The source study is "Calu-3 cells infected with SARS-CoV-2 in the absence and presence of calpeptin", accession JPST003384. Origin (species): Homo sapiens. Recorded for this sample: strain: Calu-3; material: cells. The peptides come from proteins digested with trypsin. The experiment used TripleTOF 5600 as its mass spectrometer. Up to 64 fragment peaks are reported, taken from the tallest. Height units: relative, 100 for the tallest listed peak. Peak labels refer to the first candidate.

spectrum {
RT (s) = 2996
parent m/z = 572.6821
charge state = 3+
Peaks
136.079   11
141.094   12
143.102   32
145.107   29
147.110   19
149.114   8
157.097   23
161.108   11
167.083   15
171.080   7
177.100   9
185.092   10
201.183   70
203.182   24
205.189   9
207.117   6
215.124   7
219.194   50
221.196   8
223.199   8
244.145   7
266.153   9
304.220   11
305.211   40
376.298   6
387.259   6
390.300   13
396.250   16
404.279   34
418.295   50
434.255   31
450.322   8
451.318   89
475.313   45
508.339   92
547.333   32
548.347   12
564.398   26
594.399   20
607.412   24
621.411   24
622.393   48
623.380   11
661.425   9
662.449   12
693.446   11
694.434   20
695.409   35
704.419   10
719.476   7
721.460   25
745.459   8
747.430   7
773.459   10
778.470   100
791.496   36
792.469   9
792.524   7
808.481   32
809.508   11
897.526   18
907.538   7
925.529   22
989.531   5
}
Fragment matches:
mz,ion
157.10,int(VG)
167.08,int(PS-H2O)
185.09,int(PS)
305.21,cleaved tag
390.30,a(1)
396.25,y(5)^2
418.30,b(1)
451.32,y(1)
475.31,b(2)
508.34,y(2)
594.40,a(3)
607.41,y(3)
622.39,b(3)
694.43,y(4)
721.46,b(4)
778.47,b(5)
791.50,y(5)
907.54,b(6)-H2O
925.53,b(6)
Best match: [iTRAQ8plex]-IGFVGFPSVGK[iTRAQ8plex] - 0.99
Modified residues: an iTRAQ 8-plex tag on the N-terminus and an iTRAQ 8-plex tag on K11; Calculated monoisotopic mass: 1715.0232 Da; Precursor error: +0.8 ppm; Explained intensity: 49%; From protein: Developmentally-regulated GTP-binding protein 1 (DRG1, Q9Y295); Protein positions: 67-77; Protein's organism: Homo sapiens; Observed mass: 1715.024 Da; Stretches of unproven order: none